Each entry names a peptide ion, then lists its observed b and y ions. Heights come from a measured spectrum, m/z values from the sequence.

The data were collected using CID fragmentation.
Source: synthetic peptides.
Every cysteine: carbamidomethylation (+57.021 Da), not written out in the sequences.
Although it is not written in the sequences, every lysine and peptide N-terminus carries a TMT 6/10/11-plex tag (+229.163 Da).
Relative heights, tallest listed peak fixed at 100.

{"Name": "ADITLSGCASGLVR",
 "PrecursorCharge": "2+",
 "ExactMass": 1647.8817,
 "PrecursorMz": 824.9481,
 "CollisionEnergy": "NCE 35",
 "ions": [[274.187, 1, "y2"], [301.207, 12, "b1"], [416.234, 100, "b2"], [444.293, 5, "y4"], [529.318, 28, "b3"], [531.325, 5, "y5"], [602.362, 9, "y6"], [630.366, 32, "b4"], [743.450, 34, "b5"], [762.393, 6, "y7"], [819.414, 6, "y8"], [830.482, 6, "b6"], [887.504, 6, "b7"], [906.446, 49, "y9"], [1019.530, 35, "y10"], [1047.534, 9, "b8"], [1118.571, 9, "b9"], [1120.578, 53, "y11"], [1205.603, 5, "b10"], [1233.662, 74, "y12"], [1262.625, 11, "b11"], [1348.689, 23, "y13"], [1375.709, 11, "b12"], [1474.777, 14, "b13"]]}

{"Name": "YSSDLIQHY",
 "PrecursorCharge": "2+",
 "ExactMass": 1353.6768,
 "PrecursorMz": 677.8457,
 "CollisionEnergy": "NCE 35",
 "ions": [[319.140, 36, "y2"], [393.234, 4, "b1"], [447.199, 6, "y3"], [480.266, 2, "b2"], [560.283, 4, "y4"], [567.298, 2, "b3"], [587.309, 82, "b8 2+"], [682.325, 13, "b4"], [795.409, 30, "b5"], [908.493, 47, "b6"], [962.458, 2, "y8"], [1036.551, 100, "b7"]]}

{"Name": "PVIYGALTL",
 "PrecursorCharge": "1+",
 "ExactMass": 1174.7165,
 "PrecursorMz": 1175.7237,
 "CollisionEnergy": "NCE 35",
 "ions": [[426.291, 13, "b2"], [539.375, 29, "b3"], [702.439, 30, "b4"], [759.460, 26, "b5"], [830.497, 74, "b6"], [943.581, 100, "b7"], [1044.629, 84, "b8"]]}

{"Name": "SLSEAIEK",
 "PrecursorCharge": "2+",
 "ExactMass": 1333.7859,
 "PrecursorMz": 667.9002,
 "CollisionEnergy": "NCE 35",
 "ions": [[317.202, 43, "b1"], [376.276, 87, "y1"], [430.286, 40, "b2"], [505.318, 84, "y2"], [517.318, 36, "b3"], [618.402, 74, "y3"], [646.361, 100, "b4"], [689.440, 100, "y4"], [717.398, 79, "b5"], [818.482, 35, "y5"], [830.482, 75, "b6"], [905.514, 95, "y6"], [959.525, 92, "b7"], [1018.598, 47, "y7"]]}